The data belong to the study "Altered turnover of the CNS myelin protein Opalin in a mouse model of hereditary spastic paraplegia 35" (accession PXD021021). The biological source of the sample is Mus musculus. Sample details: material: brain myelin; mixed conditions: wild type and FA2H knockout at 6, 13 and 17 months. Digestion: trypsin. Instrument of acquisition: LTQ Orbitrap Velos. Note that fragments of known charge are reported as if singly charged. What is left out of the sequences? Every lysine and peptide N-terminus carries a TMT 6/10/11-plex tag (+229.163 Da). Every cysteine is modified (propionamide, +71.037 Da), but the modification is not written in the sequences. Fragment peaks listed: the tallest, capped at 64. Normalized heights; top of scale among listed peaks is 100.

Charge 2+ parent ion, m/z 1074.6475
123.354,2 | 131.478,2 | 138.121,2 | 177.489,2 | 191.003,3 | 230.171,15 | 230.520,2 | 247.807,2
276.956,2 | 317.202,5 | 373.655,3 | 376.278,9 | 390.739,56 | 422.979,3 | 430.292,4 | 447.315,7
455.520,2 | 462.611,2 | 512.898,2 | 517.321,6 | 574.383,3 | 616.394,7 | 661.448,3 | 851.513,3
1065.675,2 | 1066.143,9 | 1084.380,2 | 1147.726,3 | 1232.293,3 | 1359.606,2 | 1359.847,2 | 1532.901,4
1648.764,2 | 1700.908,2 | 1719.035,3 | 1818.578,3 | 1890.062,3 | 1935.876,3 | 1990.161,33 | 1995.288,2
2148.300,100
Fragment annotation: 376.278 y(1) +K, 447.315 y(2) +A, 661.448 y(4) +TI, 1147.726 y(6) +KE, 574.383 y(6) 2+, 1532.901 y(9) +QQE, 1719.035 y(11) +SV, 317.202 b(1) +S, 430.292 b(2) +I, 517.321 b(3) +S, 616.394 b(4) +V, 851.513 b(11) 2+, 1066.143 prec-NH3 2+, 2148.300 prec, 230.171 cleaved tag
Sequence: SISVQQEKETIAK (prob. 0.99)
Molecular formula: C86[13C]12H169N20[15N]3O29
Error: +1.6 ppm
Matched intensity: 55%
Bonds covered: 8 of 12
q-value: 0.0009
Source protein: ATP synthase peripheral stalk subunit b, mitochondrial (Atp5pb, Q9CQQ7)
Measured neutral mass: 2147.280 Da